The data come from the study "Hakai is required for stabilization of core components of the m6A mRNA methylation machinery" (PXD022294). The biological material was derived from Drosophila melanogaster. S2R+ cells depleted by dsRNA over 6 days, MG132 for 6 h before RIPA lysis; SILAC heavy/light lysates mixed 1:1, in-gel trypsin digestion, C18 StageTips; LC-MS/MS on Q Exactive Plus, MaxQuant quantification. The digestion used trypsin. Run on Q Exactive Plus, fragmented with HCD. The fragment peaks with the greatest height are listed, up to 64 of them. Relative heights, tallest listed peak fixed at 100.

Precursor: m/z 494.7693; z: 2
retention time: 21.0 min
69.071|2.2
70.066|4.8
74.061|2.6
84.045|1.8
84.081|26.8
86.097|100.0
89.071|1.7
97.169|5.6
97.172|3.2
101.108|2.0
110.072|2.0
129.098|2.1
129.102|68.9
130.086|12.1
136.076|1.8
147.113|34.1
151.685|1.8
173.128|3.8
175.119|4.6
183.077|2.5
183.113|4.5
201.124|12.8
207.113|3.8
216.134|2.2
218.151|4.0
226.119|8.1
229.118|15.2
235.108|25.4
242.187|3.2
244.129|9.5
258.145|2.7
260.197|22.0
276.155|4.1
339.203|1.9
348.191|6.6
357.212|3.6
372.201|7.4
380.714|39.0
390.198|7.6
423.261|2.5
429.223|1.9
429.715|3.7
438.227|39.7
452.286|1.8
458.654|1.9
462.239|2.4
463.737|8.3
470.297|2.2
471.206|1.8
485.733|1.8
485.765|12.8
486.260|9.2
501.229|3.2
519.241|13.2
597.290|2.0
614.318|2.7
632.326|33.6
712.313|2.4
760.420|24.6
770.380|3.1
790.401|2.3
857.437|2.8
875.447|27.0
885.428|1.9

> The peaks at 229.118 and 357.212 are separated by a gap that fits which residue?
Difference 128.094, in line with lysine (K) (residue mass 128.095).

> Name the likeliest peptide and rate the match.
IDKLENEK (99%)

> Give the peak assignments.
m/z 86.097: immonium L/I
m/z 129.102: y1-H2O
m/z 438.227: y7^2+
m/z 380.714: y6^2+
m/z 147.113: y1
m/z 632.326: y5
m/z 875.447: y7
m/z 84.081: immonium K-NH3
m/z 760.420: y6
m/z 229.118: b2
m/z 519.241: y4
m/z 201.124: a2
m/z 485.765: prec-H2O^2+
m/z 130.086: y1-NH3
m/z 244.129: internal-DK
m/z 486.260: prec-NH3^2+
m/z 390.198: y3
m/z 372.201: y6-NH3^2+
m/z 348.191: b6-H2O^2+
m/z 276.155: y2
m/z 429.715: y7-NH3^2+
m/z 357.212: b3
m/z 242.187: internal-KL
m/z 501.229: y4-H2O
m/z 857.437: y7-H2O
m/z 258.145: y2-H2O
m/z 614.318: y5-H2O
m/z 470.297: b4
m/z 216.134: internal-DK-CO
m/z 101.108: immonium K
m/z 339.203: b3-H2O
m/z 429.223: y7-H2O^2+
m/z 84.045: immonium E-H2O
m/z 452.286: b4-H2O

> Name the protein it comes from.
Drosophila dodeca-satellite protein 1 (Dp1, Q9U982), residues 516 to 523.

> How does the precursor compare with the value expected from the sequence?
Error +0.4 ppm vs. calculated m/z 494.7691.

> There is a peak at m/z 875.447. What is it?
The signal at m/z 875.447 corresponds to y7, namely the last 7 residues (DKLENEK), charge 1+.

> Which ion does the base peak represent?
That's immonium L/I at m/z 86.097, in other words the immonium ion of leucine or isoleucine.